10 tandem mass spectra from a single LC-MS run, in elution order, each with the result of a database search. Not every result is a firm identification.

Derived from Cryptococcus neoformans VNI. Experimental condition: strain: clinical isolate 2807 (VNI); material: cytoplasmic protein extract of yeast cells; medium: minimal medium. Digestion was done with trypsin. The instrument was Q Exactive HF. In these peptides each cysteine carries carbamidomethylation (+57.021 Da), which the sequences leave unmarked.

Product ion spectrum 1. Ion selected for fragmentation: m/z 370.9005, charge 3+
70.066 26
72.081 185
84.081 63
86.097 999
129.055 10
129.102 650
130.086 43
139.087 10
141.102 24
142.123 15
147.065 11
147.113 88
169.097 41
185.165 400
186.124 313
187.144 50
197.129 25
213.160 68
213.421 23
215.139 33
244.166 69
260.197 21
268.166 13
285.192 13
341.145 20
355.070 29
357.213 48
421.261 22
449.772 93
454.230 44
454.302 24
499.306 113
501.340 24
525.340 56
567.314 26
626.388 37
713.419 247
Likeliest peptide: LVGKPDQLIK, probability 99%
Molecular formula: C51H91N13O14
From protein: ATP-citrate synthase (CNAG_04640, J9W0K1)
Marked peaks: immonium P 70.066; immonium V 72.081; immonium K-NH3 84.081; immonium L/I 86.097; y1-H2O 129.102; y1-NH3 130.086; y1 147.113; a2 185.165; internal GK 186.124; y3^2+ 187.144; b2 213.160; y2 260.197; internal VGK 285.192; internal PDQ 341.145; y6^2+ 357.213; y7^2+ 421.261; y8^2+ 449.772; internal PDQL 454.230; y9^2+ 499.306; y4 501.340; internal PDQLI 567.314; y6 713.419

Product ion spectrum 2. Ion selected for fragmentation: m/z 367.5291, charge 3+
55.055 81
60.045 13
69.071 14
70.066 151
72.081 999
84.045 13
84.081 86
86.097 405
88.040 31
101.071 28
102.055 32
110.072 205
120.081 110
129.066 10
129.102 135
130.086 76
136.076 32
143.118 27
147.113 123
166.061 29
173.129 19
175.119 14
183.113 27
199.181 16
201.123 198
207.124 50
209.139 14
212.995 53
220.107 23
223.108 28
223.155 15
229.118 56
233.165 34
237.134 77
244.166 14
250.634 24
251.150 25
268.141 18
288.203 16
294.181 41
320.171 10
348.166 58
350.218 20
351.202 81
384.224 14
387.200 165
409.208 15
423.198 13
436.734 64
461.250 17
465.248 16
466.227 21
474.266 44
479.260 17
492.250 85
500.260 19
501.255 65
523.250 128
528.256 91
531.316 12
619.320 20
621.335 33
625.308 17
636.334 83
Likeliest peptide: VEVHIGDGFK, probability 99%
Molecular formula: C50H77N13O15
From protein: Spermidine synthase (CNAG_03476, J9VTF4)
Marked peaks: immonium V 72.081; immonium E-H2O 84.045; immonium K-NH3 84.081; immonium L/I 86.097; immonium D 88.040; immonium E 102.055; immonium H 110.072; immonium F 120.081; y1-H2O 129.102; y1-NH3 130.086; y1 147.113; a2 201.123; internal VH-CO 209.139; internal HI-CO 223.155; b2 229.118; internal VH 237.134; internal HI 251.150; y2 294.181; internal VHI 350.218; y3 351.202; y7^2+ 387.200; internal HIGD 423.198; y8^2+ 436.734; b4 465.248; y4 466.227; internal EVHI 479.260; y9-H2O^2+ 492.250; y9^2+ 501.255; y5 523.250; y6 636.334

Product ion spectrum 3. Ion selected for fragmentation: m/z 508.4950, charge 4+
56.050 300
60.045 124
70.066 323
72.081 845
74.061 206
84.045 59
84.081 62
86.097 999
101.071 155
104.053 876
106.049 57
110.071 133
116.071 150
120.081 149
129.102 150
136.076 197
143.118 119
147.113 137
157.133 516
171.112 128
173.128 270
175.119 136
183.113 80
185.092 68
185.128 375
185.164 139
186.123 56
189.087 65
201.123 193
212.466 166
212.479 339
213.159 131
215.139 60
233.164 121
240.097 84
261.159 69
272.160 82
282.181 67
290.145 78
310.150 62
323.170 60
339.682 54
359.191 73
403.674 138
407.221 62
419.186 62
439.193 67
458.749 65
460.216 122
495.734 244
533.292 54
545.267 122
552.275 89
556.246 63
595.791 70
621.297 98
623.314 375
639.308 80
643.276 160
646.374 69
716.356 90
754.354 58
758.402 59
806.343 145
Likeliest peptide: TAHELAMSTVAIYSHEDR, probability 99%
Molecular formula: C86H135N25O30S
From protein: Pyruvate carboxylase (CNAG_05907, J9VP17)
Marked peaks: immonium S 60.045; immonium V 72.081; a1 74.061; immonium E-H2O 84.045; immonium L/I 86.097; immonium M 104.053; immonium H 110.071; immonium Y 136.076; internal VA-CO 143.118; internal LA-CO 157.133; internal VA 171.112; internal TV-CO 173.128; y1 175.119; internal TV-H2O 183.113; internal LA 185.128; internal ST 189.087; internal TV 201.123; internal TVA 272.160; y2 290.145; b3 310.150; internal STVA 359.191; y6^2+ 403.674; y3 419.186; b4 439.193; y7^2+ 460.216; y8^2+ 495.734; y9^2+ 545.267; b5 552.275; y4 556.246; y10^2+ 595.791; b6 623.314; y11^2+ 639.308; y5 643.276; b7 754.354; y6 806.343

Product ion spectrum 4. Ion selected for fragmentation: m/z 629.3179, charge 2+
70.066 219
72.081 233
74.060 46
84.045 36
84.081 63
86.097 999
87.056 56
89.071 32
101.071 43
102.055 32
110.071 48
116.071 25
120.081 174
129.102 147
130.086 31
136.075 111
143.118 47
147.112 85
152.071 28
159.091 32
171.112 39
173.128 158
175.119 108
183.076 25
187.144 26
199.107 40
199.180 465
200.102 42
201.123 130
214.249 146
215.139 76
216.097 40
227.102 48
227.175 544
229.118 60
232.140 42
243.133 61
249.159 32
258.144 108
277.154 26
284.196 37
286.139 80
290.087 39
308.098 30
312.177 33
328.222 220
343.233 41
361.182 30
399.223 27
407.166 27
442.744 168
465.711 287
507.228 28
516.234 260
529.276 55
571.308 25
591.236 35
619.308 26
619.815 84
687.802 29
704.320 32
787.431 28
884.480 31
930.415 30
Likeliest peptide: LITPELDDEGR, probability 99%
Molecular formula: C53H88N14O21
From protein: asparaginase (CNAG_06008, J9VXV0)
Marked peaks: immonium P 70.066; immonium T 74.060; immonium E-H2O 84.045; immonium L/I 86.097; immonium E 102.055; internal TP-CO 171.112; y1 175.119; internal IT-CO 187.144; internal TP 199.107; a2 199.180; internal LD-CO 201.123; internal IT 215.139; internal PE 227.102; b2 227.175; internal LD 229.118; y2 232.140; internal EL 243.133; b3 328.222; y3 361.182; y8^2+ 465.711; y9-H2O^2+ 507.228; y9^2+ 516.234; y5 591.236; y6 704.320; y8 930.415

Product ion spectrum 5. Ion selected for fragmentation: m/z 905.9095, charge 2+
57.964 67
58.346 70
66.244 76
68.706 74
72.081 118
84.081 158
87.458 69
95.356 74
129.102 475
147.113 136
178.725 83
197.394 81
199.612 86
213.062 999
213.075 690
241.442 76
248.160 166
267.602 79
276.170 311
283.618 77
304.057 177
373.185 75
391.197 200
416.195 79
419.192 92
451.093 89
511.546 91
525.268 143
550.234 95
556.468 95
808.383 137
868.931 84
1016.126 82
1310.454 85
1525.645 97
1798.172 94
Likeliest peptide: FKDFMGNYGPEGGYTK, probability 90%
Molecular formula: C83H115N19O25S
From protein: ADP-ribosylation factor GTPase-activating protein 1 (CNAG_05050, J9VRH3)
Marked peaks: immonium K-NH3 84.081; y1-H2O 129.102; y1 147.113; y2 248.160; b2 276.170; b3-H2O 373.185; b3 391.197; y5 525.268; y8 808.383

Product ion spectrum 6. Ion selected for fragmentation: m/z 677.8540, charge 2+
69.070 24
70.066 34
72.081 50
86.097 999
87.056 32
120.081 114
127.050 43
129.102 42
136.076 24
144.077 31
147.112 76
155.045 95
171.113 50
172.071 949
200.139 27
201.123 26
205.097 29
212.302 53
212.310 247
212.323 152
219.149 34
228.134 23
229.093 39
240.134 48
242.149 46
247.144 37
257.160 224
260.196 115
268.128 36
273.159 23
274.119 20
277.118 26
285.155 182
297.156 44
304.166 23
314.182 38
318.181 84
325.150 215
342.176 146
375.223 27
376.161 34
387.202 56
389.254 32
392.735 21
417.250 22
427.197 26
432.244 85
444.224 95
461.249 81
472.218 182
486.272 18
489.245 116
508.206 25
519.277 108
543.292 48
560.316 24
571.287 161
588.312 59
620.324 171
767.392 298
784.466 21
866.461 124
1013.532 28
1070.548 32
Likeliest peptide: GNIGFVFTSGDLK, probability 99%
Molecular formula: C62H95N15O19
From protein: 60S acidic ribosomal protein P0 (CNAG_03577, J9VVZ9)
Marked peaks: immonium V 72.081; immonium L/I 86.097; immonium N 87.056; immonium F 120.081; y1-H2O 129.102; a2 144.077; y1 147.112; b2-NH3 155.045; internal IG 171.113; b2 172.071; internal NI-CO 200.139; internal GF 205.097; internal FV-CO 219.149; internal NI 228.134; internal FV 247.144; a3 257.160; y2 260.196; b3-NH3 268.128; b3 285.155; internal GFV 304.166; a4 314.182; internal IGF 318.181; b4-NH3 325.150; b4 342.176; y3 375.223; internal IGFV 417.250; y4 432.244; a5 461.249; b5-NH3 472.218; b5 489.245; y5 519.277; a6 560.316; b6-NH3 571.287; b6 588.312; y6 620.324; y7 767.392; y8 866.461; y9 1013.532; y10 1070.548

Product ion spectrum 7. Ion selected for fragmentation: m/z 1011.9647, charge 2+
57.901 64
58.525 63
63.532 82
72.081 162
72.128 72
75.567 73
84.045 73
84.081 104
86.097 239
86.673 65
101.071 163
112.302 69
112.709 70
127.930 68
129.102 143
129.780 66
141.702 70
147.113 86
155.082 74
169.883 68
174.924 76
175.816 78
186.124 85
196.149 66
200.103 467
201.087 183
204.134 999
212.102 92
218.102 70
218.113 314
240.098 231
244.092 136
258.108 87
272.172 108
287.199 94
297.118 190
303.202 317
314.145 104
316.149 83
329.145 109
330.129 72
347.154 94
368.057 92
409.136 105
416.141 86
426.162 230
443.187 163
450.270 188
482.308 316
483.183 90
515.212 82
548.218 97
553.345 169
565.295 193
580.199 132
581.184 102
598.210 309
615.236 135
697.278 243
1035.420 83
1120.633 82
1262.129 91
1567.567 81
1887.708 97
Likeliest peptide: QANEGDVSGPAPGMFDFVGK, probability 90%
Molecular formula: C88H131N23O30S
From protein: Long-chain fatty acid transporter (CNAG_06140, J9VY76)
Marked peaks: immonium V 72.081; immonium E-H2O 84.045; immonium K-NH3 84.081; a1 101.071; y1-H2O 129.102; y1 147.113; internal GP 155.082; y2-H2O 186.124; b2 200.103; y2 204.134; internal NE 244.092; b3-NH3 297.118; y3 303.202; b3 314.145; internal NEGD 416.141; b4-NH3 426.162; b4 443.187; y4 450.270; b5-NH3 483.183; internal PGMFD 548.218; y5 565.295; b6-NH3 598.210; b6 615.236; b7-NH3 697.278

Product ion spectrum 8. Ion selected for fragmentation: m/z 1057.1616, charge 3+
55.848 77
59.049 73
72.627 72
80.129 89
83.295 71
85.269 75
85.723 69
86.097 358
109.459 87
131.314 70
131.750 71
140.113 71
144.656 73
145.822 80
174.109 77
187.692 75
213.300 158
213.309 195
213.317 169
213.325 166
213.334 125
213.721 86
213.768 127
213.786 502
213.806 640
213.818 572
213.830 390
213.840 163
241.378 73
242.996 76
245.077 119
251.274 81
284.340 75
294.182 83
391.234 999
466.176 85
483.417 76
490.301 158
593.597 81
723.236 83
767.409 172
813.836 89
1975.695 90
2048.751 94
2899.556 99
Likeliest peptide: DEPTGAKEEFDAILDDEDEGLIYNVPFK, probability 60%; none of these, probability 40%
Marked peaks: immonium L/I 86.097; b2 245.077; y2 294.182; y3 391.234; y4 490.301; y6 767.409

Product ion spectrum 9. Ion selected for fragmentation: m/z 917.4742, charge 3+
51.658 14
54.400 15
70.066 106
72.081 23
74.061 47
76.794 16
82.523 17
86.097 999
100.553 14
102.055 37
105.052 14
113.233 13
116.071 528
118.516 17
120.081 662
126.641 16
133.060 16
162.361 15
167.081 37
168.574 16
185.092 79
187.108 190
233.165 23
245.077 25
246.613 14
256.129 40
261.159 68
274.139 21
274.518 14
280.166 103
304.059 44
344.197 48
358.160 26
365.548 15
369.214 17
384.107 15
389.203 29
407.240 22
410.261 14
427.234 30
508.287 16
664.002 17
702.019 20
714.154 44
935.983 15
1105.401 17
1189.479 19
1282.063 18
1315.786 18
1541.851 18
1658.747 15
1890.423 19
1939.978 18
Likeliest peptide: VIGHTVTSPEHTMQLLDELFLTTAP, probability 60%; none of these, probability 40%
Marked peaks: immonium P 70.066; immonium V 72.081; immonium T 74.061; immonium L/I 86.097; immonium E 102.055; y1 116.071; immonium F 120.081; internal SP-H2O 167.081; internal SP 185.092; y2 187.108; internal LF-CO 233.165; internal DE 245.077; internal TTA-H2O 256.129; internal LF 261.159; internal TTA 274.139; internal LDE 358.160; y4 389.203; b4 407.240; b5 508.287

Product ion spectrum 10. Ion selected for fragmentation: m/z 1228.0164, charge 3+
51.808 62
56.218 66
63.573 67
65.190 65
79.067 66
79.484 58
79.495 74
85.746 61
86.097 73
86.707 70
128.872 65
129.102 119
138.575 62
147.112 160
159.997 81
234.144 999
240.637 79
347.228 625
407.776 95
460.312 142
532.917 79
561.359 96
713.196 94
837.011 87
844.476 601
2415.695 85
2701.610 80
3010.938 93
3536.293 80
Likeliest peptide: SKDSLTGGQLTGLNLTSGLIAGLAAAVISQPADTLLSK, probability 60%; none of these, probability 40%
Marked peaks: immonium L/I 86.097; y1-H2O 129.102; y1 147.112; y2 234.144; y3 347.228; y4 460.312; y5 561.359; y8 844.476